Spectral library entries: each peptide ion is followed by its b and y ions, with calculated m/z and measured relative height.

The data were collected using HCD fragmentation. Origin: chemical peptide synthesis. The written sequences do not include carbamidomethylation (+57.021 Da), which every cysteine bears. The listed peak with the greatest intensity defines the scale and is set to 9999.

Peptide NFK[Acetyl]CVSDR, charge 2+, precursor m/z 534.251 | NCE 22
```text
175.1190 (700) y1
262.1186 (3300) b2
290.1459 (600) y2
377.1779 (3200) y3
403.6949 (2700) y6++
432.2242 (4599) b3
476.2463 (1800) y4
477.2291 (5000) y7++
592.2548 (700) b4
636.2770 (8900) y5
691.3232 (800) b5
806.3825 (9999) y6
893.3822 (200) b7
```

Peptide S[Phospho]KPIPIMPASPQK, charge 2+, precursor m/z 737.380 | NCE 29
```text
147.1128 (300) y1
296.1006 (100) b2
372.2242 (1100) y3
459.2562 (300) y4
484.7653 (1700) y9++
506.2374 (200) b4
541.3074 (100) y10++
589.8337 (1000) y11++
627.3461 (2300) y6
653.8812 (300) y12++
758.3865 (1000) y7
847.4147 (200) b7
871.4706 (200) y8
968.5234 (9999) y9
1081.6074 (2300) y10
1102.5366 (100) b10
1178.6602 (4699) y11
```

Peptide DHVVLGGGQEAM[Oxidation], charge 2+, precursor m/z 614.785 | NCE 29
```text
166.0532 (9999) y1
237.0903 (6401) y2
253.0931 (2099) b2
352.1616 (3798) b3
366.1329 (600) y3
368.1928 (500) b8++
432.2221 (800) b9++
451.2299 (4399) b4
494.1915 (200) y4
496.7434 (2199) b10++
532.2620 (400) b11++
551.2130 (200) y5
564.3140 (3501) b5
608.2344 (200) y6
621.3355 (1300) b6
665.2559 (1000) y7
678.3569 (1200) b7
735.3784 (1100) b8
778.3400 (700) y8
863.4370 (2199) b9
877.4084 (200) y9
976.4768 (200) y10
992.4796 (3000) b10
1063.5167 (2700) b11
```